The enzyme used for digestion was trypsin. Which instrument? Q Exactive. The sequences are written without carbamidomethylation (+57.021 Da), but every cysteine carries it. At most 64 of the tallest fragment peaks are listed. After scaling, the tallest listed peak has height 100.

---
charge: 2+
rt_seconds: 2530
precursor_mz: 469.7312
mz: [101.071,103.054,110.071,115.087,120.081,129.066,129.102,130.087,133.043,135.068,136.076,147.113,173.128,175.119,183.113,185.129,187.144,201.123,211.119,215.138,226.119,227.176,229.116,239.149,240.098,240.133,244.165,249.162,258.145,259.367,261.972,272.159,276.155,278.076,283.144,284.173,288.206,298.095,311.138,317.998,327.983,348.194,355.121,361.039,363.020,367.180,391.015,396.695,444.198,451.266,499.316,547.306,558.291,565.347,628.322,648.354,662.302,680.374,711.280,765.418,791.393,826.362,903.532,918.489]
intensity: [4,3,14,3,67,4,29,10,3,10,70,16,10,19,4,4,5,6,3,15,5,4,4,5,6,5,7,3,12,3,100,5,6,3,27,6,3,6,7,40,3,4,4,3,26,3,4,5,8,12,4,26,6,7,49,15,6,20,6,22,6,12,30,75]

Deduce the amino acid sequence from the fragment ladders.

The neutral mass of the precursor (m/z 469.7312, 2+) is 937.448 Da.

y series, C-terminal end first, starting from the mass of water plus a proton (19.018):
y1 147.113: +128.095 = K
y2 284.173: +137.060 = H
y3 444.198: +160.025 = C(+57.02)
y5 628.322: +184.124 = a mass that would fit A + L/I
y6 791.393: +163.071 = Y
Gap between the last y ion and the whole peptide (MH+): 147.06 = F

Sequence with mass gaps: FY(184.124 Da)CHK.

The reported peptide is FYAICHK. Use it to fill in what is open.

184.124: AI, 184.121 by calculation
Peptide mass: 937.448 Da (calculated).

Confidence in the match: 95%
Assignments: 110.071 is immonium H; 120.081 is immonium F; 129.102 is y1-18; 130.087 is y1-17; 133.043 is immonium C(cam); 136.076 is immonium Y; 147.113 is y1; 283.144 is a2; 284.173 is y2; 311.138 is b2; 348.194 is int. YAI; 444.198 is y3; 628.322 is y5; 791.393 is y6